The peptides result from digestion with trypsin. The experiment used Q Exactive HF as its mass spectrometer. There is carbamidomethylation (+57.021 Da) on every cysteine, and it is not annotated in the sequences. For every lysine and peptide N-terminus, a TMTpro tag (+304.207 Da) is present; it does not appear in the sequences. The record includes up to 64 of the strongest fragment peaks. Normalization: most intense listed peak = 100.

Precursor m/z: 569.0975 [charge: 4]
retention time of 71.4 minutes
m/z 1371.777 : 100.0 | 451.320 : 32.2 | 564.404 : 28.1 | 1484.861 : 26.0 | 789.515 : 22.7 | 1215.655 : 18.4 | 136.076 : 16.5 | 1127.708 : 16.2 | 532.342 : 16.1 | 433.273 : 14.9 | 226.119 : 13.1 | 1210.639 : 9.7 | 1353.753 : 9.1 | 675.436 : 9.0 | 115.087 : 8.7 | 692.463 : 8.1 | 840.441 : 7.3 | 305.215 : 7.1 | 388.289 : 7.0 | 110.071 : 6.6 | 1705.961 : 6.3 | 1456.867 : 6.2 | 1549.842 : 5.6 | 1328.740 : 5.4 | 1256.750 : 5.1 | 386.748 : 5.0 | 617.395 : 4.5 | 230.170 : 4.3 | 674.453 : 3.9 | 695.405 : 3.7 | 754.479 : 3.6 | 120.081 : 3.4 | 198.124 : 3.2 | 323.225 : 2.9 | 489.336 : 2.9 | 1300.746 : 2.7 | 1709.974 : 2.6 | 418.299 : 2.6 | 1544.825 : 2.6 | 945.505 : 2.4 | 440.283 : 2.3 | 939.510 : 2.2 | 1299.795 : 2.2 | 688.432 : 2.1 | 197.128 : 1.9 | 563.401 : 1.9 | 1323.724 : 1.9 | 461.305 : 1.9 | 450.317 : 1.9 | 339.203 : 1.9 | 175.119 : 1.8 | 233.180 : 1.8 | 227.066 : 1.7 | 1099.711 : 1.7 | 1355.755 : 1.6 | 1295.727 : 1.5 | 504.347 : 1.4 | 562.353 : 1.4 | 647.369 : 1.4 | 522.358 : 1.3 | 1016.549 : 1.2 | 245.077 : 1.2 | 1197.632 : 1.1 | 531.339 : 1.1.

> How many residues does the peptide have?
11 amino acid residues.

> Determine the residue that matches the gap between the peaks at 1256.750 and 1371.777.
The step is 115.027; aspartate (D) has residue mass 115.027 and matches it.

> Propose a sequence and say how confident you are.
  QVYKEDLPQLK | near certain, 99%

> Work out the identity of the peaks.
1371.777 b6, 451.320 y1, 564.404 y2, 1484.861 b7, 789.515 y4, 136.076 Imm-Y, 1127.708 b4, 532.342 b2, 433.273 b1, 226.119 int PQ, 675.436 y3-NH3, 692.463 y3, 840.441 int YKED, 305.215 cleaved tag, 1456.867 a7, 1256.750 b5, 386.748 y4-NH3^2, 674.453 y3-H2O, 695.405 b3, 198.124 int PQ-CO, 1709.974 b9, 339.203 int LPQ, 227.066 int ED-H2O, 1099.711 a4, 504.347 a2, 562.353 int KE, 245.077 int ED

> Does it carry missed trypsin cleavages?
1 (after K4).

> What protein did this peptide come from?
Echinoderm microtubule-associated protein-like 5 (Eml5, Q6ED65), residues 644 to 654 (not unique: other genes encoding it, 2).